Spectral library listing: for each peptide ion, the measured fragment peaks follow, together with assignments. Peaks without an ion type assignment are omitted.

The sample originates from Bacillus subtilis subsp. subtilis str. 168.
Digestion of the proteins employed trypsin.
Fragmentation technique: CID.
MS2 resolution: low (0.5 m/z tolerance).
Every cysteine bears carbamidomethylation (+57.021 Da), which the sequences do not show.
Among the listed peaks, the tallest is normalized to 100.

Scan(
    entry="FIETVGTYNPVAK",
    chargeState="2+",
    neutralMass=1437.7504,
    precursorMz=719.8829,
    peaks=[(233.17, 3, "a2"), (261.14, 4, "b2"), (414.29, 4, "y4"), (473.32, 5, "b4-18"), (491.34, 7, "b4"), (528.30, 12, "y5"), (562.38, 5, "a5"), (572.32, 37, "b5-18"), (573.39, 7, "b5-18 isotope"), (590.20, 26, "b5 or y11^2"), (647.36, 2, "b6"), (691.41, 16, "y6"), (692.44, 4, "y6 isotope"), (711.05, 39, "prec-18^2"), (730.47, 3, "b7-18"), (748.48, 3, "b7"), (792.49, 12, "y7"), (793.55, 5, "y7 isotope"), (831.47, 11, "y8-18"), (849.46, 100, "y8"), (850.49, 31, "y8 isotope"), (893.50, 4, "b8-18"), (894.51, 3, "b8-18 isotope"), (948.54, 7, "y9"), (949.54, 5, "y9 isotope"), (1025.45, 3, "b9"), (1049.62, 11, "y10"), (1050.65, 5, "y10 isotope"), (1178.73, 7, "y11"), (1179.66, 4, "y11 isotope"), (1292.74, 2, "b12")]
)
ID confidence: 99%